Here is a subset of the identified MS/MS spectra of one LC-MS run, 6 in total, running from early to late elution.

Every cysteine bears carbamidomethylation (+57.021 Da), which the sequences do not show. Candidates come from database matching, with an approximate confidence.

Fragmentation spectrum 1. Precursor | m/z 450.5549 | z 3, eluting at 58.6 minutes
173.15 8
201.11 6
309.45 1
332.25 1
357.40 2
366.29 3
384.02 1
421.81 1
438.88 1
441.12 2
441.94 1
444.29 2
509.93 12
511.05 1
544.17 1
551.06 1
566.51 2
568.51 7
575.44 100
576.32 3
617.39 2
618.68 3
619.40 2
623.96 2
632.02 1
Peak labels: [(575.44, "y10(2+)"), (509.93, "y9(2+)"), (173.15, "a2"), (201.11, "b2"), (366.29, "y6(2+)"), (566.51, "y10-18(2+)")]
Candidates, best first: {"SLMLSSHNFGEK": 0.90}
Modified residues: none
Elemental formula: C58H92N16O19S
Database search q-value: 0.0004

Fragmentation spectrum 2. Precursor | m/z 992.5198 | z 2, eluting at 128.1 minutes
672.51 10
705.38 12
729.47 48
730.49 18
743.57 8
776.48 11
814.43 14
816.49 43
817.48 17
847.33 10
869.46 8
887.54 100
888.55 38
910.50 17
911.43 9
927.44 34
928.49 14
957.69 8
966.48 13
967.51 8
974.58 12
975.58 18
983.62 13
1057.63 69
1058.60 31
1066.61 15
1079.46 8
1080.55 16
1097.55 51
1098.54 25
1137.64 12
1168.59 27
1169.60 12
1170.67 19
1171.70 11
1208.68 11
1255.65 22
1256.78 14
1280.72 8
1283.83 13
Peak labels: [(887.54, "y9"), (1057.63, "y11"), (1097.55, "b10"), (729.47, "y7"), (816.49, "y8"), (888.55, "y9 13C"), (927.44, "b8"), (1058.60, "y11 13C"), (1168.59, "b11"), (1098.54, "b10 13C"), (1255.65, "b12"), (1170.67, "y12"), (730.49, "y7 13C"), (817.48, "y8 13C"), (910.50, "b8-17"), (1080.55, "b10-17"), (1256.78, "b12 13C"), (928.49, "b8 13C"), (814.43, "b7"), (1283.83, "y13"), (966.48, "b9-18"), (1169.60, "b11 13C"), (1171.70, "y12 13C"), (672.51, "y6"), (911.43, "b8-17 13C")]
Candidates, best first: {"DVNDQELLGIASGPESVIK": 0.90}
Modified residues: none
Elemental formula: C85H142N22O32
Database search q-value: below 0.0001

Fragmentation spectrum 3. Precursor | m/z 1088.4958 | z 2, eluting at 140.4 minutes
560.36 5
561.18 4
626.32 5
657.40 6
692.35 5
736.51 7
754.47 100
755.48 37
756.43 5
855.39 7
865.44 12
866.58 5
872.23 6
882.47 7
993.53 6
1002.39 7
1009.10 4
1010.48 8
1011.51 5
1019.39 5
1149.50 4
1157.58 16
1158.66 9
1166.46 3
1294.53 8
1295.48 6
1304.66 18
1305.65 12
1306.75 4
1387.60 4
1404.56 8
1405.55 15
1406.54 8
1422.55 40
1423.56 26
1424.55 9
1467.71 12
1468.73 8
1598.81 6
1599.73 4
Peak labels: [(754.47, "y8"), (1422.55, "b12"), (755.48, "y8 13C"), (1423.56, "b12 13C"), (1304.66, "y12"), (1157.58, "y11"), (1405.55, "b12-17"), (1305.65, "y12 13C"), (1467.71, "y13"), (865.44, "y9-17"), (1158.66, "y11 13C"), (1468.73, "y13 13C"), (1406.54, "b12-17 13C"), (1404.56, "b12-18"), (1010.48, "y10"), (1294.53, "b11"), (736.51, "y8-18"), (1002.39, "b9-17"), (855.39, "b8-17"), (882.47, "y9"), (993.53, "y10-17"), (1295.48, "b11 13C"), (657.40, "y7"), (872.23, "b8"), (1598.81, "y14"), (1019.39, "b9"), (866.58, "y9-17 13C"), (560.36, "y6"), (1011.51, "y10 13C"), (692.35, "b7-17"), (1149.50, "b10-17"), (1166.46, "b10")]
Candidates, best first: {"SGGDNFMYFFQQPPGGLGEK": 0.90}
Modified residues: none
Elemental formula: C99H138N24O30S
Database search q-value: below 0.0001

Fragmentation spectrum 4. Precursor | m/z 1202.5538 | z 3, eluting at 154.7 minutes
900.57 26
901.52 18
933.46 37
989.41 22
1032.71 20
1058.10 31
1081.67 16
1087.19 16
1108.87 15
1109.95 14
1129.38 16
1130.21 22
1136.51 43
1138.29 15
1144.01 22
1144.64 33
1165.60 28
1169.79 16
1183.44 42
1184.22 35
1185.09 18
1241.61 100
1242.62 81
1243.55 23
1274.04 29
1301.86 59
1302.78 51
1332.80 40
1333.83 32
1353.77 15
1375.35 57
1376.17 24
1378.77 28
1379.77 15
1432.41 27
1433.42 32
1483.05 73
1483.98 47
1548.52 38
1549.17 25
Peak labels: [(1241.61, "y10"), (1242.62, "y10 13C"), (1483.05, "y27(2+)"), (1301.86, "y24(2+)"), (1375.35, "y25(2+)"), (1183.44, "b22(2+)"), (1548.52, "y28(2+)"), (1144.64, "y9"), (1058.10, "y19(2+) or b20(2+)"), (1378.77, "y11"), (1432.41, "y26(2+)"), (900.57, "y7"), (1144.01, "y21(2+)"), (1032.71, "y28(3+)"), (901.52, "y7 13C"), (1087.19, "y29(3+)"), (1353.77, "b25(2+)"), (1108.87, "y20(2+)"), (1379.77, "y11 13C")]
Candidates, best first: {"ISFYMTNFGEEATHIGSASALHPEDMVFGQYR": 0.90}
Modified residues: none
Elemental formula: C161H233N41O50S2
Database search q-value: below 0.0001

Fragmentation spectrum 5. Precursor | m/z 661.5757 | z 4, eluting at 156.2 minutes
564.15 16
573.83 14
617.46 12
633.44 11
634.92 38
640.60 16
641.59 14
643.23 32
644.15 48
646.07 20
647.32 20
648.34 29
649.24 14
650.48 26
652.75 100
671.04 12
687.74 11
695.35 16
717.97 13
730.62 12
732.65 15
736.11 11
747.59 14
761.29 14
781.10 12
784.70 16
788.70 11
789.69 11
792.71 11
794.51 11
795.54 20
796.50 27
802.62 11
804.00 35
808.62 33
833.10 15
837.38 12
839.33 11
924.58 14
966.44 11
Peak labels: [(804.00, "b15(2+)"), (796.50, "y7"), (650.48, "b6"), (695.35, "y6"), (747.59, "b14(2+)"), (924.58, "y8 or b17(2+)")]
Candidates, best first: {"TTANFDKPEGLFDGLLQTMVCGTK": 0.90}
Modified residues: only the fixed ones
Elemental formula: C115H183N29O38S2
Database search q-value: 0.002

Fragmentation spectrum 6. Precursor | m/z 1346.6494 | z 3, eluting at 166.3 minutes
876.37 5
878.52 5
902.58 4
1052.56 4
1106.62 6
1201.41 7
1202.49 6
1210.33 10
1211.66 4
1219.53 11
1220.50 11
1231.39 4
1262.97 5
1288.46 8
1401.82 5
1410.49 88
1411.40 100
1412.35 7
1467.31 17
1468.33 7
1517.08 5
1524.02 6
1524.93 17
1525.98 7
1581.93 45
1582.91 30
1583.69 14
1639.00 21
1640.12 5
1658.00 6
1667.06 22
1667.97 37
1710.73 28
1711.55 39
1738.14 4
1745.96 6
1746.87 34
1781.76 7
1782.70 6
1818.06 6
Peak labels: [(1410.49, "y25(2+)"), (1581.93, "y28(2+)"), (1710.73, "y31(2+) or b32(2+)"), (1667.06, "y30(2+)"), (1219.53, "b12"), (1210.33, "y21(2+)"), (1288.46, "y23(2+)"), (1781.76, "y33(2+)"), (1658.00, "y30-18(2+)"), (1745.96, "y32(2+)"), (878.52, "y8"), (876.37, "b9")]
Candidates, best first: {"AFEEAASGIDDIPFGVTSEADLFKEYEVESDGIVLFK": 0.90}
Modified residues: none
Elemental formula: C184H273N39O63
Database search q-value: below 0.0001

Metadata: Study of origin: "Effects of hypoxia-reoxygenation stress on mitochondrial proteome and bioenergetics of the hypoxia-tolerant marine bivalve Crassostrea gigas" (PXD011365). The sample was prepared from Magallana gigas. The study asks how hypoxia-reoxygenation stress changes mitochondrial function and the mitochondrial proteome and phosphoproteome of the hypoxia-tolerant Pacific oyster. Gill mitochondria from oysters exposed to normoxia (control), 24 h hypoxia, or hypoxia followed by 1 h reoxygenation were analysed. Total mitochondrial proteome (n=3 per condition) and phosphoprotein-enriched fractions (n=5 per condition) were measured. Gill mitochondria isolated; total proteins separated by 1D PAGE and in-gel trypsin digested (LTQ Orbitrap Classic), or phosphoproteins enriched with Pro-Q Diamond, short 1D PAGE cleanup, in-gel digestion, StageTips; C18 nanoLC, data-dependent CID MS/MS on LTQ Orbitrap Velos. The sample: material: gill mitochondria; extract: phosphoprotein-enriched mitochondrial proteins. Protein digestion was performed with trypsin. Fragmented by CID. Low-resolution MS/MS; allow 0.5 m/z on fragment masses.